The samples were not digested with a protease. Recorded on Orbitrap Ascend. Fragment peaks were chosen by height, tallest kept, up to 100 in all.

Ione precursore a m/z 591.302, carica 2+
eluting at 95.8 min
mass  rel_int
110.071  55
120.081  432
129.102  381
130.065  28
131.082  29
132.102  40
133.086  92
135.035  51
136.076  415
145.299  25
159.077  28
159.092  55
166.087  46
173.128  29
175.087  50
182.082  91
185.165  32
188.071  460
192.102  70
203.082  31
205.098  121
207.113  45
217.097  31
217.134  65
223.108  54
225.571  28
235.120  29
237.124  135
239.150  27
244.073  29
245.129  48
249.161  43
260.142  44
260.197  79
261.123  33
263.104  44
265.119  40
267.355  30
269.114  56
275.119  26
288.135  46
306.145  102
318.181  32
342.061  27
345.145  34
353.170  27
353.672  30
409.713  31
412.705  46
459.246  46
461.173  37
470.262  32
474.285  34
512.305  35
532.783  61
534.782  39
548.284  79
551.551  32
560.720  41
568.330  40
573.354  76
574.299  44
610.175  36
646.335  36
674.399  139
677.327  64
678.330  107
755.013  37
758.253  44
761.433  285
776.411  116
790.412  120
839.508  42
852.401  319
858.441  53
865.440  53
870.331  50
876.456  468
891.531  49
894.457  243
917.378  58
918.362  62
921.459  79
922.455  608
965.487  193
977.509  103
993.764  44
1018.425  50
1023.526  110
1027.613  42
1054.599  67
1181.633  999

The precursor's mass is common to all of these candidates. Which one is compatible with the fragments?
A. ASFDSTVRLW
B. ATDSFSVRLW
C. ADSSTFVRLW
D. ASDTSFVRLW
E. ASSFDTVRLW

Choose A, ASFDSTVRLW.

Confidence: 99%
Marked peaks: 205.10 [y1 +W]; 318.18 [y2 +L]; 474.29 [y3 +R]; 573.35 [y4 +V]; 674.40 [y5 +T]; 761.43 [y6 +S]; 876.46 [y7 +D]; 1023.53 [y8 +F]; 159.08 [b2 +AS]; 306.15 [b3 +F]; 977.51 [b9]; 858.44 [y7-H2O]; 288.14 [b3-H2O]; 131.08 [a2]; 120.08 [immonium F]; 159.09 [immonium W]